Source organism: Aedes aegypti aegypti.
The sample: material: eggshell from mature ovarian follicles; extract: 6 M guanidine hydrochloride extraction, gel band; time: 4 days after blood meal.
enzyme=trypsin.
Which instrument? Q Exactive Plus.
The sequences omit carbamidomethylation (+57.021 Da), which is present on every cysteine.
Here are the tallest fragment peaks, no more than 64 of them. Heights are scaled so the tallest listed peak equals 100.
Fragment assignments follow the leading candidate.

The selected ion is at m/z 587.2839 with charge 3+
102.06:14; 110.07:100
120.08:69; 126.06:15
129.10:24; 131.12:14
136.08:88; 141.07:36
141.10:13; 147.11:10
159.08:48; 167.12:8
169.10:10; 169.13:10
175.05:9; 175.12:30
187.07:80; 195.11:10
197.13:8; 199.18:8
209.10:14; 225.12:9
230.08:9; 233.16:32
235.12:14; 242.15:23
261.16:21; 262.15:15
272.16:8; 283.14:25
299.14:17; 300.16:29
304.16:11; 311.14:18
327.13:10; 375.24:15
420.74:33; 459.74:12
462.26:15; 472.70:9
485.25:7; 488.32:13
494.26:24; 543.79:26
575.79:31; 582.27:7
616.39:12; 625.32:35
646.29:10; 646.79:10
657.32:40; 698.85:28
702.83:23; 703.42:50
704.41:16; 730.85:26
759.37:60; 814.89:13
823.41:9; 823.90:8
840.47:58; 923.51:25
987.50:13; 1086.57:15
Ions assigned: 102.06 [imm E], 110.07 [imm H], 120.08 [imm F], 136.08 [imm Y], 159.08 [a2], 175.12 [y1], 187.07 [b2], 233.16 [int LF-CO], 242.15 [int QI], 261.16 [int LF], 262.15 [y2], 272.16 [a3], 283.14 [int FY-CO], 299.14 [int YY-CO], 300.16 [b3], 311.14 [int FY], 327.13 [int YY], 375.24 [y3], 420.74 [y7^2], 462.26 [y8-CH4SO^2], 485.25 [y8-H2O^2], 488.32 [y4], 494.26 [y8^2], 543.79 [y9-CH4SO^2], 575.79 [y9^2], 625.32 [y10-CH4SO^2], 657.32 [y10^2], 698.85 [y11-CH4SO^2], 730.85 [y11^2], 840.47 [y7], 923.51 [y8-CH4SO], 987.50 [y8], 1086.57 [y9-CH4SO]
Sequence: GELFYYM[+15.9949]HSQIISR
How sure: near certain
PTMs: oxidation on M7
Cleavages seen: 10 of 13
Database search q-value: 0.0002